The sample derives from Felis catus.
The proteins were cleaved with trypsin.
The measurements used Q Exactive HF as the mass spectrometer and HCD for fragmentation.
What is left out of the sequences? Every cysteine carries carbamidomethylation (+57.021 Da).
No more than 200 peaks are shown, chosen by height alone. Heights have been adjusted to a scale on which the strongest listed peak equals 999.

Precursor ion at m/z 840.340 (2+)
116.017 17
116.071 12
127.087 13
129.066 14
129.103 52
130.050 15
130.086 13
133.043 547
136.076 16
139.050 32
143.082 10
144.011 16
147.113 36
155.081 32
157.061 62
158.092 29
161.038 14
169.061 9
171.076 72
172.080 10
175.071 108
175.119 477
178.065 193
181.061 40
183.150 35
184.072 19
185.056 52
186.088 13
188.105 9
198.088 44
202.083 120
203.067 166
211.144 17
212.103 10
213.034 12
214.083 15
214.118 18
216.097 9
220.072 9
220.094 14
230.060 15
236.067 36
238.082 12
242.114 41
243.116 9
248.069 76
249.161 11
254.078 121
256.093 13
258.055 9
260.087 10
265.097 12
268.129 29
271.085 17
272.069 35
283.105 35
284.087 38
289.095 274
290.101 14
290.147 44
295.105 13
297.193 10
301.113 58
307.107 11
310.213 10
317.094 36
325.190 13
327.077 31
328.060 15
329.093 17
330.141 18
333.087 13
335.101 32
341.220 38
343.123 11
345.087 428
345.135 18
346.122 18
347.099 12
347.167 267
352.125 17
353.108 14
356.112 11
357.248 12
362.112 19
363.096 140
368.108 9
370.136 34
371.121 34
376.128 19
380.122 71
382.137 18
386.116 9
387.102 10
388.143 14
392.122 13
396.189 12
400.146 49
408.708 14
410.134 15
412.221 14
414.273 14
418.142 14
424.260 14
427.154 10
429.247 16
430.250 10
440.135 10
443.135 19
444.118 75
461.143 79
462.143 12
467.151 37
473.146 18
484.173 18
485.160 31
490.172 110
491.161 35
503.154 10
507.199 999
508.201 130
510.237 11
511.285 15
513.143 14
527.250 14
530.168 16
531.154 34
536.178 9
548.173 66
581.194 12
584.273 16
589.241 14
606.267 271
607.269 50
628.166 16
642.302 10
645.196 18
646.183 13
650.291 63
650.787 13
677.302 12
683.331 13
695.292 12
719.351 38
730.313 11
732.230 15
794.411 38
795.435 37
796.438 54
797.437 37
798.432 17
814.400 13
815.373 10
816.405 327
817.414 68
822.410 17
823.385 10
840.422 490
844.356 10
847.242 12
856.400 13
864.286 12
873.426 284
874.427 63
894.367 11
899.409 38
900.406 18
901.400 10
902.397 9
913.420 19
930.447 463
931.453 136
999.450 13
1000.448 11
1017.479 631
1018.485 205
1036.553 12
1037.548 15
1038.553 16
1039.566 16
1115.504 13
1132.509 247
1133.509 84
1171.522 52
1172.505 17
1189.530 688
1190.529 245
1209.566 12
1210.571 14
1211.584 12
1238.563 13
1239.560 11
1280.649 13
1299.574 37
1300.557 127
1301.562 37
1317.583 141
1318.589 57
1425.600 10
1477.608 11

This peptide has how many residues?
A total of 16 residues.

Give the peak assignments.
y4 = 507.199, y12 = 1189.530, y10 = 1017.479, C(cam) immonium = 133.043, y1 = 175.119, y9 = 930.447, b3-H2O = 345.087, y7 = 816.405, y8 = 873.426, internal CQ = 289.095, y5 = 606.267, y3 = 347.167, y11 = 1132.509, y12 M+1 = 1190.529, y10 M+1 = 1018.485, b2 = 203.067, y13 = 1317.583, b3 = 363.096, y9 M+1 = 931.453, y4 M+1 = 508.201, y13-NH3 = 1300.557, internal SGG = 202.083, y4-NH3 = 490.172, a2 = 175.071, y11 M+1 = 1133.509, internal CQGD = 461.143, internal SC = 248.069, y7 M+1 = 817.414, b5 = 548.173, y13-H2O^2 = 650.291, y8 M+1 = 874.427, internal QGD = 301.113, y13 M+1 = 1318.589, y12-H2O = 1171.522, b2-H2O = 185.056, y5 M+1 = 607.269, y2 = 290.147, y6 = 719.351, y13-NH3 M+1 = 1301.562, y13-H2O = 1299.574, b4 = 491.161, internal PL-CO = 183.150, b5-NH3 = 531.154, internal GP = 155.081, a3 = 335.101, y1-NH3 = 158.092, internal SCQ = 376.128, internal SGG-H2O = 184.072, y9-NH3 = 913.420, b6-H2O = 645.196, b4-H2O = 473.146, y3-NH3 = 330.141, y12-NH3 = 1172.505, internal PL = 211.144, b5-H2O = 530.168, b7-H2O = 732.230, internal SC-H2O = 230.060, y5-NH3 = 589.241, internal CQ M+1 = 290.101, internal CGD = 333.087, internal QG = 186.088, b6-NH3 = 646.183, y13-H2O^2 M+1 = 650.787, internal GP-CO = 127.087, internal GGPL = 325.190, y8-NH3 = 856.400, internal CQGD M+1 = 462.143, b9 = 864.286, y14-H2O^2 = 730.313, y14 = 1477.608, internal GGP = 212.103, internal GDS = 260.087, internal PLV = 310.213

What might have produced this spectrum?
{"DSCQGDSGGPLVCGDR": "99%"}